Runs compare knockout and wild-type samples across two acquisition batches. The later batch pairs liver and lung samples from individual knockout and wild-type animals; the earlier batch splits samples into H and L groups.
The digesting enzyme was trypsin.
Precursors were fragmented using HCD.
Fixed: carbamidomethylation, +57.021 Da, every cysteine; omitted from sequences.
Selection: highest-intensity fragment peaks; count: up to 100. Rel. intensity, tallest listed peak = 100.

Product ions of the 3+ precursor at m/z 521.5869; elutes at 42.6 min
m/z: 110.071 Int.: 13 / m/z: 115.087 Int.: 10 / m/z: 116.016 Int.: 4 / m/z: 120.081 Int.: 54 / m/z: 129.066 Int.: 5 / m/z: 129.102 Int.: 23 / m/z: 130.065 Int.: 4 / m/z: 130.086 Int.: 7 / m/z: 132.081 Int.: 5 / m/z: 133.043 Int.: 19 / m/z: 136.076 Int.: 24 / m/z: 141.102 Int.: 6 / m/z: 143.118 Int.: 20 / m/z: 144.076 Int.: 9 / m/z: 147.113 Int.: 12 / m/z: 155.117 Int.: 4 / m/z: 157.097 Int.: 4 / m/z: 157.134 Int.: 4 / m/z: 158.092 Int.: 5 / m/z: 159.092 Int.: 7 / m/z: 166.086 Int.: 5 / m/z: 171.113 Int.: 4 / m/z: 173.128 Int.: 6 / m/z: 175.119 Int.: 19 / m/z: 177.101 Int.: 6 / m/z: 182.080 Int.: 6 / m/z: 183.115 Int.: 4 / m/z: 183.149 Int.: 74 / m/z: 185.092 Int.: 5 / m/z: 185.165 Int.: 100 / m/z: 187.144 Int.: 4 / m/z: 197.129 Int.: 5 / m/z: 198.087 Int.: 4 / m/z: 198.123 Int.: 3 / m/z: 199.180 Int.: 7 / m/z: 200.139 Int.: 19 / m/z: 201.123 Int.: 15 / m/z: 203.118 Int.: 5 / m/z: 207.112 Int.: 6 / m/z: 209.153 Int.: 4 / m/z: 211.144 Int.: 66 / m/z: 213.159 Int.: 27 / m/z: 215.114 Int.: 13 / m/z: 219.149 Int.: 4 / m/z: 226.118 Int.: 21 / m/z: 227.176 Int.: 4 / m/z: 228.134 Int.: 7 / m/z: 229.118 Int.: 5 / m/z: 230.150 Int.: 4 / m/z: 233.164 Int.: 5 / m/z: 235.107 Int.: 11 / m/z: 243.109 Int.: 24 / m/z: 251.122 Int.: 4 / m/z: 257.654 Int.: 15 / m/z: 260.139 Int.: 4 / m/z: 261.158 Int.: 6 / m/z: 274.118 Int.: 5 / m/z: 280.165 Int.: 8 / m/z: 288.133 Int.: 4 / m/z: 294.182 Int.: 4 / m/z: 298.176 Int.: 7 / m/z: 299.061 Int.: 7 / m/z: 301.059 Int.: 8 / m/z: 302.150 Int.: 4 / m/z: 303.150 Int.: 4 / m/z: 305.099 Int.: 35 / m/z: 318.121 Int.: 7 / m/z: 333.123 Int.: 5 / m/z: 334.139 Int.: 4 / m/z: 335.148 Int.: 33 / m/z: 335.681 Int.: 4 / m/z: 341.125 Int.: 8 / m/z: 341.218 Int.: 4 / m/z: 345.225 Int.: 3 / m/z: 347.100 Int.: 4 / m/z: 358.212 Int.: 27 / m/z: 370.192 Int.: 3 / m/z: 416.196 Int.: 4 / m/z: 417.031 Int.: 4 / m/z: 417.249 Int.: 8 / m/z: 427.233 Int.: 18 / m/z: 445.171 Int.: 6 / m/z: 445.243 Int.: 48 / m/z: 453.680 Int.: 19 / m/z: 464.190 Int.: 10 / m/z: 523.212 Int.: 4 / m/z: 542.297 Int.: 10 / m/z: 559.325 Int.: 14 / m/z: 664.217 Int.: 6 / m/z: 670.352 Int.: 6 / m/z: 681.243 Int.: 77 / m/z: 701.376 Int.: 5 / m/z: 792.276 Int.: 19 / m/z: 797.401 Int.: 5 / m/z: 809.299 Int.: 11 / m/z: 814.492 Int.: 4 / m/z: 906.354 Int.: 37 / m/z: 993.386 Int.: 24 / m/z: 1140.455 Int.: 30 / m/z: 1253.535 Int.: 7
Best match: VIPLFSPQCGECR
Confidence: firm, 99%
Competing matches: none close
Modified residues: only the fixed ones
Elemental formula: C67H107N19O20S2
Calculated monoisotopic mass: 1561.7381 Da
Explained intensity: 46%
Backbone bonds with an ion: 10 of 12
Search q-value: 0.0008
Neutral mass: 1561.739 Da
What each peak is: 120.081: immonium F, 133.043: immonium C(cam), 158.092: y1-17, 175.119: y1, 185.165: a2, 213.159: b2, 318.121: y2-17, 335.148: y2, 341.125: y5(2+), 347.100: int(CGE), 358.212: int(PLF), 445.171: y7-17(2+), 445.243: int(PLFS), 453.680: y7(2+), 464.190: y3, 542.297: int(PLFSP), 664.217: y5-17, 670.352: int(PLFSPQ), 681.243: y5, 792.276: y6-17, 809.299: y6, 906.354: y7, 993.386: y8, 1140.455: y9, 1253.535: y10